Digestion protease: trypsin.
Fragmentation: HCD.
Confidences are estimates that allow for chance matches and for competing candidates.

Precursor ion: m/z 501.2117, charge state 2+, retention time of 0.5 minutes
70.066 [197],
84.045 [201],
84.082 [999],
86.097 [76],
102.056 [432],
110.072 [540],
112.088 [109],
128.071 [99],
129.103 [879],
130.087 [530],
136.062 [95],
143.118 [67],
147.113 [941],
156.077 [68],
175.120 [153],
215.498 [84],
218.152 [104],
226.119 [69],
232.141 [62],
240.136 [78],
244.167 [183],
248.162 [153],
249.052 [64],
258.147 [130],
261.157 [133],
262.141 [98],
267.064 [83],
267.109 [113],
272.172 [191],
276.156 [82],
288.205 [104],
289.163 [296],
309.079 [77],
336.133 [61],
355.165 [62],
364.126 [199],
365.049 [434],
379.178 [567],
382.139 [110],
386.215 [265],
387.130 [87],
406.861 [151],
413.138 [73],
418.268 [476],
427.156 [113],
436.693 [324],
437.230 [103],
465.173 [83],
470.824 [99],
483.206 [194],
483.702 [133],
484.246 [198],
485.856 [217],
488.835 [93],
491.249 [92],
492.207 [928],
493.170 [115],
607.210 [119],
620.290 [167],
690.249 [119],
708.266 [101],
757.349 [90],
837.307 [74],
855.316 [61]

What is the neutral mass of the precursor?
In daltons, 1000.409, from (m/z − 1.00728) × 2.

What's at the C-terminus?
The residue is lysine (K).

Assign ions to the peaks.
84.082  Imm-K-NH3
147.113  y1
492.207  prec-H2O++
129.103  y1-H2O
379.178  y6++
110.072  Imm-H
130.087  y1-NH3
102.056  a1
436.693  y7++
84.045  Imm-E-H2O
364.126  b3-H2O
620.290  y5
258.147  y2-H2O
607.210  b5-H2O
493.170  b4-H2O
267.109  int(HE)
382.139  b3
708.266  b6-H2O
491.249  y4
757.349  y6
276.156  y2
837.307  b7-H2O
855.316  b7

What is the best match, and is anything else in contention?
EDHENTEK
How sure: very strong, 99%

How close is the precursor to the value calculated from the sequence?
m/z calculated: 501.2122. Resulting error: -0.9 ppm.

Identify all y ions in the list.
y1, y2, y4, y5, y6 and y7.

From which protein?
Transport and Golgi organization protein 1 homolog (MIA3, Q5JRA6), residues 878 to 885.